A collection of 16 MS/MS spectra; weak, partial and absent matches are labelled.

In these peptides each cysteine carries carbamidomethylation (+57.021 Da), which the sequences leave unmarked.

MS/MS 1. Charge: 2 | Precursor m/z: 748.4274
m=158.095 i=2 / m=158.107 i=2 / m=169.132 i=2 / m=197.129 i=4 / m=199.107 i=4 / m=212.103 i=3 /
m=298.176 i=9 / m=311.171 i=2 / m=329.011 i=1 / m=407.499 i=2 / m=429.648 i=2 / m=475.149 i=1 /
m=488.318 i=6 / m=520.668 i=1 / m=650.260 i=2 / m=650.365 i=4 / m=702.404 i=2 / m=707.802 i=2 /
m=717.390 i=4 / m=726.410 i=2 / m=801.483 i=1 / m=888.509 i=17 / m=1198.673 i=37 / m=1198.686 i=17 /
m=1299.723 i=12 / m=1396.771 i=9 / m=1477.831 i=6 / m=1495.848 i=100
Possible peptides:
  VPTAAGAWLLRGQR - 0.60
Identified fragments: 158.095 is y1-17 | 169.132 is a2 | 197.129 is b2 | 298.176 is b3 | 650.365 is y12^2 | 1198.686 is y11 | 1299.723 is y12 | 1396.771 is y13 | 1495.848 is precursor

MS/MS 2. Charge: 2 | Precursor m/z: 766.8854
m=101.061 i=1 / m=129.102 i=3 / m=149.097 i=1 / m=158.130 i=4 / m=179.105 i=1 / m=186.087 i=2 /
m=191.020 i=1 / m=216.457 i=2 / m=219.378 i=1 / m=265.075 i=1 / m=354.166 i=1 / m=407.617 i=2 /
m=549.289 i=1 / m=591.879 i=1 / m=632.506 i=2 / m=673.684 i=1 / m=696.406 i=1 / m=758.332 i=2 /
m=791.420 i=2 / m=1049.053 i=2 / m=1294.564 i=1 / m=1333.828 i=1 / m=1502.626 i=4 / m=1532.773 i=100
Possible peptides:
  (pyro)-QLEMEKEIVSSTR - 0.90
Theoretical neutral mass: 1531.7552 Da; Explained intensity: 3%; Protein match: Early endosome antigen 1 (EEA1, Q15075); Position in protein: 773-785
Identified fragments: 354.166 is b3 | 549.289 is y5 | 791.420 is y7

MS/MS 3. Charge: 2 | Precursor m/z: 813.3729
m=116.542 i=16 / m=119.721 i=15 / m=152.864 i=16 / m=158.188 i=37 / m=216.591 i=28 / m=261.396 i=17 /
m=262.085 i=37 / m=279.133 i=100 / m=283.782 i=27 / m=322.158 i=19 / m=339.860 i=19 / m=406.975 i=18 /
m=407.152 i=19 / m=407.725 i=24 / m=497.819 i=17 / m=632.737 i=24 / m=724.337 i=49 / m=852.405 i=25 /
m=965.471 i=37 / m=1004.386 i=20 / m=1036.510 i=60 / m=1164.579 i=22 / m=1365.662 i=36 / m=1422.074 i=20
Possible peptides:
  CTAEQALQCEFLR - 0.99
Theoretical neutral mass: 1624.7338 Da; Explained intensity: 33%; Protein match: Cyclin-dependent kinase 13 (CDK13, Q14004); Position in protein: 987-999
Identified fragments: 262.085 is b2 | 724.337 is y5 | 852.405 is y6 | 965.471 is y7 | 1036.510 is y8 | 1164.579 is y9

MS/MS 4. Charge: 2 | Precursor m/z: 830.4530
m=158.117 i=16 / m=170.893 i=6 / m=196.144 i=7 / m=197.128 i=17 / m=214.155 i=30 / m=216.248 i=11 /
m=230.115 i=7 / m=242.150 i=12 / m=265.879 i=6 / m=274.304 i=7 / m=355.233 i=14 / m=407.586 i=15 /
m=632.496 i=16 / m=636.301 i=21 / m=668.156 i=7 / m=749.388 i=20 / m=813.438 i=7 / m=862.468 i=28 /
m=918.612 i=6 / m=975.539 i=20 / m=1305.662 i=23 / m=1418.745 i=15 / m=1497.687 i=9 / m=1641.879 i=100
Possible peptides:
  QLLSNELLLTQMEK - 0.90
Theoretical neutral mass: 1658.8913 Da; Explained intensity: 45%; Protein match: Exportin-5 (XPO5, Q9HAV4); Position in protein: 632-645
Identified fragments: 214.155 is a2 | 230.115 is internal TQ | 242.150 is b2 | 355.233 is b3 | 636.301 is y5 | 749.388 is y6 | 862.468 is y7 | 975.539 is y8 | 1305.662 is y11 | 1418.745 is y12

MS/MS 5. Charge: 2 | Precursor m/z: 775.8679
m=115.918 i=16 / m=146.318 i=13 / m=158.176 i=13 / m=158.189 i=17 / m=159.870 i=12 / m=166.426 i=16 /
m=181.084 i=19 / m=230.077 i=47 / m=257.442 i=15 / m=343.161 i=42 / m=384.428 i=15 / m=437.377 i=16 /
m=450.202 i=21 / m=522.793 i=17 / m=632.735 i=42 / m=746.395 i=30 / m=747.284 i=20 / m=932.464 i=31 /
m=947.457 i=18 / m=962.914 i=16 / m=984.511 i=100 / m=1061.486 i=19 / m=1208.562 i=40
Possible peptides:
  NDIFEDAGILCQR - 0.90
Theoretical neutral mass: 1549.7195 Da; Explained intensity: 35%; Protein match: Exocyst complex component 5 (EXOC5, O00471); Position in protein: 244-256
Identified fragments: 230.077 is b2 | 343.161 is b3 | 746.395 is y6 | 932.464 is y8 | 1061.486 is y9 | 1208.562 is y10

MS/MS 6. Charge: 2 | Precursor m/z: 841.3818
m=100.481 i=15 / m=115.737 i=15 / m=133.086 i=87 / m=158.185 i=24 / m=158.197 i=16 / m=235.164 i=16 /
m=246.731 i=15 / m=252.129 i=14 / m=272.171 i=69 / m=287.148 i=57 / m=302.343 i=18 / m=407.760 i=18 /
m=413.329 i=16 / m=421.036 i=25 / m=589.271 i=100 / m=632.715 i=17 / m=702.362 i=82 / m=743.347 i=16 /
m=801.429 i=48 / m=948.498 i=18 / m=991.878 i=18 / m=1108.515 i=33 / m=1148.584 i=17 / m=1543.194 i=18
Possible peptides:
  ISDEECFVLGMEPR - 0.90
Theoretical neutral mass: 1680.7487 Da; Explained intensity: 45%; Protein match: DNA-directed RNA polymerase II subunit RPB1 (POLR2A, P24928); Position in protein: 228-241
Identified fragments: 272.171 is y2 | 589.271 is y5 | 702.362 is y6 | 801.429 is y7 | 948.498 is y8 | 1108.515 is y9

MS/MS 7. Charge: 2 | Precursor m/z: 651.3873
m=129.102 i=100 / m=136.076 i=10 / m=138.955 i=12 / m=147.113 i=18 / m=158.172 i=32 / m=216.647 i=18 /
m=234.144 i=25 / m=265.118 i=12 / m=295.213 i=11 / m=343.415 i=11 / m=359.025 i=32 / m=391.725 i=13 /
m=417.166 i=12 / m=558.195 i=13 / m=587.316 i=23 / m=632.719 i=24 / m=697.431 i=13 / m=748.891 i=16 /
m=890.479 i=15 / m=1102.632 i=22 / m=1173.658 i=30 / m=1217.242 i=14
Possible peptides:
  KALVDILSEVSK - 0.90
Theoretical neutral mass: 1300.7602 Da; Explained intensity: 46%; Protein match: Myb-binding protein 1A (MYBBP1A, Q9BQG0); Position in protein: 179-190
Identified fragments: 129.102 is y1-18 | 147.113 is y1 | 234.144 is y2 | 295.213 is b3-18 | 890.479 is y8 | 1102.632 is y10 | 1173.658 is y11

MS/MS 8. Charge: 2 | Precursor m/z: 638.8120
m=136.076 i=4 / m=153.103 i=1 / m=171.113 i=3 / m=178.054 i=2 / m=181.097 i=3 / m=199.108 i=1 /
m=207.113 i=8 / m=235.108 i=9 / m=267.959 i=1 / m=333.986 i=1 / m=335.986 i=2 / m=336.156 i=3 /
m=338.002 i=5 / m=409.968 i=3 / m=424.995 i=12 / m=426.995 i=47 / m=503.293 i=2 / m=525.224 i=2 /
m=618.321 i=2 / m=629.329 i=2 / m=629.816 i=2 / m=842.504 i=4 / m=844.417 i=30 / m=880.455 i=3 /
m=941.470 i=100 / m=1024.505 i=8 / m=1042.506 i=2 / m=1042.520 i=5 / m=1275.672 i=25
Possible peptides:
  AYTPPEDLQSR - 0.99
Theoretical neutral mass: 1275.6095 Da; Explained intensity: 61%; Protein match: Large ribosomal subunit protein mL50 (MRPL50, Q8N5N7); Position in protein: 59-69
Identified fragments: 136.076 is immonium Y | 171.113 is internal TP-28 | 181.097 is internal TP-18 | 199.108 is internal TP | 207.113 is a2 | 235.108 is b2 | 336.156 is b3 | 503.293 is y4 | 618.321 is y5 | 844.417 is y7 | 941.470 is y8 | 1024.505 is y9-18 | 1042.520 is y9

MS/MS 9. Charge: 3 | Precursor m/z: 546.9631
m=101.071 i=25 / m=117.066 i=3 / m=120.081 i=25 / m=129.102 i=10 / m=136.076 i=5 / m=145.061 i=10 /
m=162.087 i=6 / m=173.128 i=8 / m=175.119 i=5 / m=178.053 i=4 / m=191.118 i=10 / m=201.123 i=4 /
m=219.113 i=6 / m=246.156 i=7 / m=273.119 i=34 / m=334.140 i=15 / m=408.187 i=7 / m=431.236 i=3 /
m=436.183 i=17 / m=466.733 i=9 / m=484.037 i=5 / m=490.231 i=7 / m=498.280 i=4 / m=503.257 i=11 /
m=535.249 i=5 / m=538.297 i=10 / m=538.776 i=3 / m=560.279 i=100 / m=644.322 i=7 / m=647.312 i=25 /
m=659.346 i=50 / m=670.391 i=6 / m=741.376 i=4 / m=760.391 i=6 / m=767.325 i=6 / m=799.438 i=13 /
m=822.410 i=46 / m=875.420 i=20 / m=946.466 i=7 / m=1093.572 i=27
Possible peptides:
  SLKEGEPVEFTFKK - 0.90
Theoretical neutral mass: 1637.8665 Da; Explained intensity: 14%; Protein match: Protein lin-28 homolog B (LIN28B, Q6ZN17); Position in protein: 76-89
Identified fragments: 120.081 is immonium F | 129.102 is y1-18 | 173.128 is a2 | 201.123 is b2 | 498.280 is y8^2 | 644.322 is b6 | 670.391 is y5 | 741.376 is b7 | 799.438 is y6

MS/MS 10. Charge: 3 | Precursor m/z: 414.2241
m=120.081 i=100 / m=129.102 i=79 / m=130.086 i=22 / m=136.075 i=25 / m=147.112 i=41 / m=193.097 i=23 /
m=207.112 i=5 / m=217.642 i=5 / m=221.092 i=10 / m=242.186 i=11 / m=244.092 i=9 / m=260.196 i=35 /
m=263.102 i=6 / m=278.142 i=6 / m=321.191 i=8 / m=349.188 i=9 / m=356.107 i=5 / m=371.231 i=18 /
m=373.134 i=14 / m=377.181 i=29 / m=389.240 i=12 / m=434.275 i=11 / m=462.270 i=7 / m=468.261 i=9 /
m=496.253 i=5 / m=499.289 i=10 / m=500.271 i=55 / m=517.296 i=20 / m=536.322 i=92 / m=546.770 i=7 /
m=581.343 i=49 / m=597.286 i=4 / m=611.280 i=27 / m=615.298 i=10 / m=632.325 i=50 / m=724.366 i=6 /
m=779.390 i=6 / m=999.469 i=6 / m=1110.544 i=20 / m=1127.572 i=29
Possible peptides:
  IKGYFDQELK - 0.99
Theoretical neutral mass: 1239.6499 Da; Explained intensity: 72%; Protein match: Large ribosomal subunit protein mL49 (MRPL49, Q13405); Position in protein: 149-158
Identified fragments: 120.081 is immonium F | 129.102 is y1-18 | 130.086 is y1-17 | 136.075 is immonium Y | 147.112 is y1 | 193.097 is internal GY-28 | 221.092 is internal GY | 242.186 is b2 | 244.092 is internal DQ | 260.196 is y2 | 263.102 is internal FD | 349.188 is internal KGY | 371.231 is y3-18 | 373.134 is internal DQE | 389.240 is y3 | 434.275 is a4 | 462.270 is b4 | 496.253 is internal KGYF | 499.289 is y4-18 | 500.271 is y4-17 | 517.296 is y4 | 615.298 is y5-17 | 632.325 is y5 | 724.366 is b6 | 779.390 is y6 | 999.469 is y8 | 1110.544 is y9-17 | 1127.572 is y9

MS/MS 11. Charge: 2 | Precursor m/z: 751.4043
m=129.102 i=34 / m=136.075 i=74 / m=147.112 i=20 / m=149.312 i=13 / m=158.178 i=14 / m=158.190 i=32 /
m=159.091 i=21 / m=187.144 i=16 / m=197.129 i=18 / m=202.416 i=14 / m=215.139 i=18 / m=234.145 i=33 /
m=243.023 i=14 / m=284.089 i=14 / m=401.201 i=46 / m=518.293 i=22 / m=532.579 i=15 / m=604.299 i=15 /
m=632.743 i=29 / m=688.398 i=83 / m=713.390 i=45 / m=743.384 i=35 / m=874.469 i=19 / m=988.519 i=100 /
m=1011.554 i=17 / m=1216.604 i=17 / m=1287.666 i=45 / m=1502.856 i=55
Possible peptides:
  LTADINWAVNGISK - 0.99
Theoretical neutral mass: 1500.7936 Da; Explained intensity: 54%; Protein match: DNA-directed RNA polymerase I subunit RPA2 (POLR1B, Q9H9Y6); Position in protein: 114-127
Identified fragments: 129.102 is y1-18 | 147.112 is y1 | 159.091 is immonium W | 187.144 is a2 | 197.129 is b2-18 | 215.139 is b2 | 234.145 is y2 | 401.201 is b4 | 518.293 is y5 | 688.398 is y7 | 874.469 is y8 | 988.519 is y9 | 1287.666 is y12

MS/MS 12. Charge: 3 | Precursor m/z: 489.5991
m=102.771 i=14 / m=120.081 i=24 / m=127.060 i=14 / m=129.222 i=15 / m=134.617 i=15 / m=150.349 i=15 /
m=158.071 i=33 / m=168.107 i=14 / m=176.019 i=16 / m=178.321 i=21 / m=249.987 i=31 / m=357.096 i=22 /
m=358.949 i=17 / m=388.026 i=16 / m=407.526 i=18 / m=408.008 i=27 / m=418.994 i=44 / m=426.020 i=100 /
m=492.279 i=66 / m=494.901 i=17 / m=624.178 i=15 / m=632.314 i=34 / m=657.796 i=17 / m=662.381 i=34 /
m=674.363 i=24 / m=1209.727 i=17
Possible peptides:
  RYPLSGMGLPTFK - 0.90
Theoretical neutral mass: 1465.7752 Da; Explained intensity: 22%; Protein match: Alkyldihydroxyacetonephosphate synthase, peroxisomal (AGPS, O00116); Position in protein: 117-129
Identified fragments: 120.081 is immonium F | 492.279 is y4 | 662.381 is y6 | 674.363 is b6

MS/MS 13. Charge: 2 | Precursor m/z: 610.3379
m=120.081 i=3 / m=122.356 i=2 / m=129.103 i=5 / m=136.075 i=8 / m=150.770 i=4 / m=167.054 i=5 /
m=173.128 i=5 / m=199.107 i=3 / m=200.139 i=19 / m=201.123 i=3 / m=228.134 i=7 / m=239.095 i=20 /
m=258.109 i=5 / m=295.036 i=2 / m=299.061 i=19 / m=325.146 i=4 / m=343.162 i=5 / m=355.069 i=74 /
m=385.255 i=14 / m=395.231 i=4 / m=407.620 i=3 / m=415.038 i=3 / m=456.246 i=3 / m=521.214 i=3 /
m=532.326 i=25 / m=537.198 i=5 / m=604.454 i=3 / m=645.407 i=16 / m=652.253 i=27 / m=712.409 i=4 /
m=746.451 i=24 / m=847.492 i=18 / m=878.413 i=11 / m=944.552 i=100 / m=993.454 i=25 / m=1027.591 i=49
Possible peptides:
  SSTPTTIFPIR - 0.99
Theoretical neutral mass: 1218.6608 Da; Explained intensity: 49%; Protein match: THO complex subunit 6 (THOC6, Q86W42); Position in protein: 248-258
Identified fragments: 120.081 is immonium F | 199.107 is internal TP | 258.109 is b3-18 | 385.255 is y3 | 532.326 is y4 | 645.407 is y5 | 746.451 is y6 | 847.492 is y7 | 944.552 is y8 | 1027.591 is y9-18

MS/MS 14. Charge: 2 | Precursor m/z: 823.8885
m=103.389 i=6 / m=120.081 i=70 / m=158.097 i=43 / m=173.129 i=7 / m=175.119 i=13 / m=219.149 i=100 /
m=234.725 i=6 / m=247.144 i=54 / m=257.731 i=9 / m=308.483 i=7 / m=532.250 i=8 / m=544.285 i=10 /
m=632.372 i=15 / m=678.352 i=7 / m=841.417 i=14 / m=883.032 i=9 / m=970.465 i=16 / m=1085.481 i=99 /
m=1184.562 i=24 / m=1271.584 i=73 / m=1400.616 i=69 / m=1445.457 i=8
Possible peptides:
  FVESVDEYQFVER - 0.99
Theoretical neutral mass: 1645.7624 Da; Explained intensity: 82%; Protein match: Large ribosomal subunit protein mL49 (MRPL49, Q13405); Position in protein: 38-50
Identified fragments: 120.081 is immonium F | 175.119 is y1 | 219.149 is a2 | 247.144 is b2 | 544.285 is b5-18 | 678.352 is y5 | 841.417 is y6 | 970.465 is y7 | 1085.481 is y8 | 1184.562 is y9 | 1271.584 is y10 | 1400.616 is y11

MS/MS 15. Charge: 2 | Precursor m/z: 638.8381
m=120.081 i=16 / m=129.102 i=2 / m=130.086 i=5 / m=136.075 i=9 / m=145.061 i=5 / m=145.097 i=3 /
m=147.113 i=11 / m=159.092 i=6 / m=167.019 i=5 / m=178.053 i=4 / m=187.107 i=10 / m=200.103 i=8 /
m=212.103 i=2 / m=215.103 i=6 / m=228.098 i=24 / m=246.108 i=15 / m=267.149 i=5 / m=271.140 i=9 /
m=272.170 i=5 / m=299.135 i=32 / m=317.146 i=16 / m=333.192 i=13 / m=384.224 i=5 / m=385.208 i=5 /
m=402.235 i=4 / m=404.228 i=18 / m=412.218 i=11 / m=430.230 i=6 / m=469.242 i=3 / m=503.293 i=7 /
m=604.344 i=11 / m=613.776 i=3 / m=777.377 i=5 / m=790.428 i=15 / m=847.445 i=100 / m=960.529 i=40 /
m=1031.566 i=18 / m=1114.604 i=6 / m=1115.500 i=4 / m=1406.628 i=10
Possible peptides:
  SASALQVNAM(ox)LR - 0.75
Identified fragments: 228.098 is b3-18 | 246.108 is b3 | 299.135 is b4-18 | 317.146 is b4 | 402.235 is a5 | 412.218 is b5-18 | 430.230 is b5 | 847.445 is y7 | 960.529 is y8 | 1031.566 is y9

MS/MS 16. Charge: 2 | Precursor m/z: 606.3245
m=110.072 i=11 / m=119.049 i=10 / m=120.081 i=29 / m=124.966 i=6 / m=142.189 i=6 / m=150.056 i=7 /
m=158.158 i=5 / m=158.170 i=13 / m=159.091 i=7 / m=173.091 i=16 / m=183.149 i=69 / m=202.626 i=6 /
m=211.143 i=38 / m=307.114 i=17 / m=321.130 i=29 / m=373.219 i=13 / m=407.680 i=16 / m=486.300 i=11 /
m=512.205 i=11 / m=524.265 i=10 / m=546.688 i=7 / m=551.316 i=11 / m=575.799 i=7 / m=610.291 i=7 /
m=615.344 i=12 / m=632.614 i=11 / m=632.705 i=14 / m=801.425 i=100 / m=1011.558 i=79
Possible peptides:
  AEPIWELPTR - 0.99
Theoretical neutral mass: 1210.6346 Da; Explained intensity: 60%; Protein match: FH1/FH2 domain-containing protein 1 (FHOD1, Q9Y613); Position in protein: 526-535
Identified fragments: 159.091 is immonium W | 173.091 is a2 | 183.149 is internal PI-28 | 211.143 is internal PI | 373.219 is y3 | 486.300 is y4 | 615.344 is y5 | 801.425 is y6 | 1011.558 is y8

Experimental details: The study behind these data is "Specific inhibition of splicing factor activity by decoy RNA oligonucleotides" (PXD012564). The sample material stems from Homo sapiens. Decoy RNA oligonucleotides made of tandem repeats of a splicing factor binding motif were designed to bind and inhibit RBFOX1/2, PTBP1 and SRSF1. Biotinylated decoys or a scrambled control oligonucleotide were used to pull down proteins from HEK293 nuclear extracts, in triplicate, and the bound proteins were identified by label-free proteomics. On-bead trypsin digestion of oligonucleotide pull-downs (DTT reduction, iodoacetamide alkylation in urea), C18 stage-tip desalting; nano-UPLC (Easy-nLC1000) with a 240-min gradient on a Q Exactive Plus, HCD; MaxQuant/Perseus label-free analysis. The enzyme used for digestion was trypsin. These are deconvoluted peaks, so an ion of higher charge, the precursor included, can appear at its 1+ m/z.